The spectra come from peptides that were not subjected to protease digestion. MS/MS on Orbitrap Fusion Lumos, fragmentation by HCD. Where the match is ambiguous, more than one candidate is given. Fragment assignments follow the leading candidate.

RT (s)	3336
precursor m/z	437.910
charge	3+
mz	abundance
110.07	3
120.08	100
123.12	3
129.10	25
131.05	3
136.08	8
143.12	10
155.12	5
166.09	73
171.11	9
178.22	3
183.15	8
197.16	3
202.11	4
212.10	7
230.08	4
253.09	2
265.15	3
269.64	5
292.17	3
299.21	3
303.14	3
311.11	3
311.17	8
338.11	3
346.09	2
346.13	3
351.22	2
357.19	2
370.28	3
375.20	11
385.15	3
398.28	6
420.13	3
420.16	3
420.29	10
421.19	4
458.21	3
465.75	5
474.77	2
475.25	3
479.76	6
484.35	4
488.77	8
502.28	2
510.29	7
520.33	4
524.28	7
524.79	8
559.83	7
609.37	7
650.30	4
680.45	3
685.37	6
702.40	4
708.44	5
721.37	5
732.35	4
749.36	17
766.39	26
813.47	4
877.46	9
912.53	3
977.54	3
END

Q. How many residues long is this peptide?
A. Residues: 11.

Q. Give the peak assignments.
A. y1 (166.09); y2 (265.15); b2 (292.17); b5 (650.30); b6 (749.36); b7 (877.46); b8++ (488.77); b9++ (524.28); b3-CH4SO (375.20); b3-H2O (421.19); b6-CH4SO (685.37); b6-NH3 (732.35); b7-CH4SO (813.47); b8-CH4SO (912.53); b8-H2O++ (479.76); a6 (721.37); internal VA-CO (143.12); internal VA (171.11); internal PN (212.10); internal KVA (299.21); internal PNV (311.17); internal VKVA (398.28); internal M[Oxidation]PNV (458.21); internal PNVKVA (609.37); imm F (120.08); imm Y (136.08); b9++ 13C (524.79)

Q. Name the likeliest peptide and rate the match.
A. KYM[Oxidation]PNVKVAVF [very strong]

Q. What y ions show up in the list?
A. y1 and y2.

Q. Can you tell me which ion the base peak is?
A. m/z 120.08 represents imm F, namely the immonium ion of phenylalanine.

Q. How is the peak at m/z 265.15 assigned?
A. Peak m/z 265.15 -> y2: the last 2 residues (VF), charge 1+.

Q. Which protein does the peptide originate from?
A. Spliceosome RNA helicase DDX39B (DDX39B, Q13838), residues 138 to 148.